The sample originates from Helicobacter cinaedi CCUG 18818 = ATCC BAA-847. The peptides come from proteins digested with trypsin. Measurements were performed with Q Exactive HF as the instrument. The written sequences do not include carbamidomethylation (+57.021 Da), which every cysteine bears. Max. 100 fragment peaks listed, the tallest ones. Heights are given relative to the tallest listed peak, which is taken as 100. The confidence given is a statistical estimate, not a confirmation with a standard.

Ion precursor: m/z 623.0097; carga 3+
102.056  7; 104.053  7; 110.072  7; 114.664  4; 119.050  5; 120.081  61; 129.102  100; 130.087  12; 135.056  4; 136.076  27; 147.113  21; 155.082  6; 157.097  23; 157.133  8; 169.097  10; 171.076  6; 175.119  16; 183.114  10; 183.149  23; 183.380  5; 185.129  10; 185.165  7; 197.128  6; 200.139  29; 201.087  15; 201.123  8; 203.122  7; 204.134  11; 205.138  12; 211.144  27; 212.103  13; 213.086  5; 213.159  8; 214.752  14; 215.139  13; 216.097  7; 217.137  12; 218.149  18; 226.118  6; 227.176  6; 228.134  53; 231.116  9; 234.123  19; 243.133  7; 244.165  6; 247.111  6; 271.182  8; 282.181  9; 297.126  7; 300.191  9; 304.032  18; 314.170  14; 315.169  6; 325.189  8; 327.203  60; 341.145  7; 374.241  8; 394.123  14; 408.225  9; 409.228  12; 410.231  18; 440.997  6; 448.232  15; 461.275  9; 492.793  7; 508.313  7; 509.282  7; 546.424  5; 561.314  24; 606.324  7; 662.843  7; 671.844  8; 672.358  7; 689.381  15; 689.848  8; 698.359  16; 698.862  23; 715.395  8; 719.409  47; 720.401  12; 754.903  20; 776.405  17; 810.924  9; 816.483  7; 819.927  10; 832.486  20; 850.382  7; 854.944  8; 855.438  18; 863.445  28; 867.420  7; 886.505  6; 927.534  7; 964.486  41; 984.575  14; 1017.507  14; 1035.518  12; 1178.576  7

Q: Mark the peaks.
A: b7 719.41, y8 964.49, y7 863.45, b2 211.14, y4 561.31, a2 183.15, b8 832.49, y6 776.41, y1 175.12, y5 689.38, y3 448.23, y9-H2O 1017.51, y9 1035.52, y15-H2O(2+) 819.93, y12-NH3(2+) 671.84, int(PNI) 325.19, b5 508.31, int(PIPSPN) 606.32, y5-NH3 672.36, b9-NH3 886.51

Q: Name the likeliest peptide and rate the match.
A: IPIPSPNIATSSQLCIR (0.99)

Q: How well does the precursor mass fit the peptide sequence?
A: Since the calculated m/z is 623.0084, the error works out to +2.1 ppm.

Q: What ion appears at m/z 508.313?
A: The annotation at m/z 508.313 is b5, which stands for the first 5 residues (IPIPS), charge 1+.

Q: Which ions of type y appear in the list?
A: y1, y3, y4, y5, y6, y7, y8 and y9.

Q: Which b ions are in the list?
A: b2, b5, b7 and b8.